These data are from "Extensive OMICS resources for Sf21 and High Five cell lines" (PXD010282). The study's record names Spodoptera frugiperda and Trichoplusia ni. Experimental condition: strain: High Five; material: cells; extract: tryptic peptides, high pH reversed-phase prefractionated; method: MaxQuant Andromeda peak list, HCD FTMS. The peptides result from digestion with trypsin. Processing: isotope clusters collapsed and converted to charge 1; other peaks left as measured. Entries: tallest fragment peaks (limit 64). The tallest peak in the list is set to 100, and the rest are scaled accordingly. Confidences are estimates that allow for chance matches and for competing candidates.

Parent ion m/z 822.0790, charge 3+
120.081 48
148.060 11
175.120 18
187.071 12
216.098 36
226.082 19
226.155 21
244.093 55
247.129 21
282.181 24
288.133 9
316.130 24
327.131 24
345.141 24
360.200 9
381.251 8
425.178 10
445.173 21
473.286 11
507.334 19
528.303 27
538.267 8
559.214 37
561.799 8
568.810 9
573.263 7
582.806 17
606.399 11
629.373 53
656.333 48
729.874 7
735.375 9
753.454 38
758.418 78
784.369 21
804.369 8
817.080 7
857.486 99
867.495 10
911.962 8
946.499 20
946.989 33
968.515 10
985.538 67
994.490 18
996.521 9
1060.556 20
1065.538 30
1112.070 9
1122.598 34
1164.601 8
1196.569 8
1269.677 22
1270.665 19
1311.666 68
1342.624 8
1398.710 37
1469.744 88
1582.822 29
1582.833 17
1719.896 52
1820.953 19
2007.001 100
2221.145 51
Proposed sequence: NETLDATHLAEFHQVEGVIANR, 0.99
Modified residues: none
Molecular formula: C106H166N32O36
Calculated monoisotopic mass: 2463.2142 Da
Error: +0.4 ppm
Explained intensity: 63%
Backbone bonds with an ion: 18 of 21
From protein: phenylalanine--tRNA ligase (LOC113496381, A0A7E5VSX5)
Protein positions: 353-374
Protein's organism: Trichoplusia ni
Neutral mass: 2463.215 Da
Fragment matches:
120.081: immonium F
175.120: y1
187.071: internal DA
216.098: a2
226.082: b2-H2O
244.093: b2
327.131: b3-H2O
345.141: b3
360.200: y3
425.178: internal DATH
473.286: y4
561.799: y10^2
573.263: b5
629.373: y6
735.375: y13^2
758.418: y7
804.369: b14^2
857.486: y8
946.499: y17^2
968.515: y9-NH3
985.538: y9
1060.556: y19^2
1122.598: y10
1269.677: y11
1342.624: b12
1398.710: y12
1469.744: y13
1582.833: y14
1719.896: y15
1820.953: y16
2007.001: y18
2221.145: y20